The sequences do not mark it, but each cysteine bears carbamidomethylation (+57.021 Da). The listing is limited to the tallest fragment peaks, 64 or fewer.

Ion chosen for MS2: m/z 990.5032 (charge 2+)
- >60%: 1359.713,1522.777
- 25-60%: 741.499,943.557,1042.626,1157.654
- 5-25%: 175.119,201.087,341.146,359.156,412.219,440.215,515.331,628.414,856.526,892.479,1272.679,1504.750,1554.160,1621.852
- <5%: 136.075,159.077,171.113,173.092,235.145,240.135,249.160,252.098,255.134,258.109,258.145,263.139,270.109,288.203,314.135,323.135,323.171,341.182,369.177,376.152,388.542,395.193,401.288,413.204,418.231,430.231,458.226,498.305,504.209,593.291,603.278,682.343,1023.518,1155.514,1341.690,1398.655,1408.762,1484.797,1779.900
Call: AEGTVYSDDVSDLLNLIR
Match confidence: 99%
Precursor error: +3.6 ppm; Share of listed intensity explained: 86%; Backbone bonds with an ion: 16 of 17; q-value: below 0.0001; From protein: Chemotaxis protein CheA (cheA, A0A0B7GWL2); Residues: 110-127
Peak annotations:
m/z 136.075: imm. Y
m/z 159.077: int GT
m/z 173.092: a2
m/z 175.119: y1
m/z 201.087: b2
m/z 235.145: int VY-CO
m/z 240.135: int GTV-H2O
m/z 258.109: b3
m/z 258.145: int GTV
m/z 263.139: int VY
m/z 288.203: y2
m/z 341.146: b4-H2O
m/z 359.156: b4
m/z 401.288: y3
m/z 430.231: a5
m/z 440.215: b5-H2O
m/z 458.226: b5
m/z 498.305: y4-NH3
m/z 515.331: y4
m/z 603.278: b6-H2O
m/z 628.414: y5
m/z 741.499: y6
m/z 856.526: y7
m/z 943.557: y8
m/z 1042.626: y9
m/z 1157.654: y10
m/z 1272.679: y11
m/z 1359.713: y12
m/z 1522.777: y13
m/z 1621.852: y14
m/z 1779.900: y16

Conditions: Recorded for this sample: organism: Treponema phagedenis; material: cell pellet. Peptides were generated by digestion with trypsin. The peptides were measured on Q Exactive.